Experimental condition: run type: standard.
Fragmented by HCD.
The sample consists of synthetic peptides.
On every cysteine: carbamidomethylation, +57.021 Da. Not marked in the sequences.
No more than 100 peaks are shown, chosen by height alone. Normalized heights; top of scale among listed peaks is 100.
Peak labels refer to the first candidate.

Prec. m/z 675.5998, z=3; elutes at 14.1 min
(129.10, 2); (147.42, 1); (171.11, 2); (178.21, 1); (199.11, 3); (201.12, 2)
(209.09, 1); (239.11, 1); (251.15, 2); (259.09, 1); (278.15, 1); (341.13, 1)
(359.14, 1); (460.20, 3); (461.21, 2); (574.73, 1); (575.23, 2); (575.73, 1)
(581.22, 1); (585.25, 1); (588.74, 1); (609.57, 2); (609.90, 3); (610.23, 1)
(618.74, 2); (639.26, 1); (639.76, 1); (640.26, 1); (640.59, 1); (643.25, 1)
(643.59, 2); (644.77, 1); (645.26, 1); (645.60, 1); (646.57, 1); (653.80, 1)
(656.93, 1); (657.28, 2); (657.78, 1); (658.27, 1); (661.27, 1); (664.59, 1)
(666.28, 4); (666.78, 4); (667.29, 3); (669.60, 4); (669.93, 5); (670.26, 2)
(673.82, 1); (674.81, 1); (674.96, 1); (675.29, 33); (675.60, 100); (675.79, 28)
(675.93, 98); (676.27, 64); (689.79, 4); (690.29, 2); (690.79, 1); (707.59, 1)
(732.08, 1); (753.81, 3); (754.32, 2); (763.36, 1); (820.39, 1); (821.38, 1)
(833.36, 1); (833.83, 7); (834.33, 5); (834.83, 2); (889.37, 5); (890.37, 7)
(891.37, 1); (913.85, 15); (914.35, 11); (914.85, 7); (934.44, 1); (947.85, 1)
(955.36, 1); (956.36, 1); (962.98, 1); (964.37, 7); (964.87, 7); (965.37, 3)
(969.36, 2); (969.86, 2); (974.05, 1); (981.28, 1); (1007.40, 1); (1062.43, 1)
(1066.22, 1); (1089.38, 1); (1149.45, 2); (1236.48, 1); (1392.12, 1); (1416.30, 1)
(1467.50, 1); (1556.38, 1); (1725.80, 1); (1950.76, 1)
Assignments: 588.74 y8(2+), 639.26 y9(2+), 689.79 y10(2+), 753.81 y11(2+), 833.83 y12(2+), 913.85 y13(2+), 609.57 y13(3+), 964.37 y14(2+), 643.25 y14(3+), 199.11 b2, 359.14 b3, 955.36 y14-H2O(2+), 341.13 b3-H2O, 171.11 a2, 669.60 prec-H2O(3+), 675.60 prec(3+), 609.90 y13(3+) iso1, 610.23 y13(3+) iso2, 639.76 y9(2+) iso1, 643.59 y14(3+) iso1, 669.93 prec-H2O(3+) iso1, 670.26 prec-H2O(3+) iso2, 675.93 prec(3+) iso1, 676.27 prec(3+) iso2, 690.29 y10(2+) iso1, 690.79 y10(2+) iso2, 754.32 y11(2+) iso1, 834.33 y12(2+) iso1, 834.83 y12(2+) iso2, 914.35 y13(2+) iso1, 914.85 y13(2+) iso2, 964.87 y14(2+) iso1, 965.37 y14(2+) iso2
Hits:
* PTCCQTTCYRTTCCR	0.99
Molecular formula: C76H125N27O28S5
Monoisotopic mass: 2023.7791 Da
Matched intensity: 71%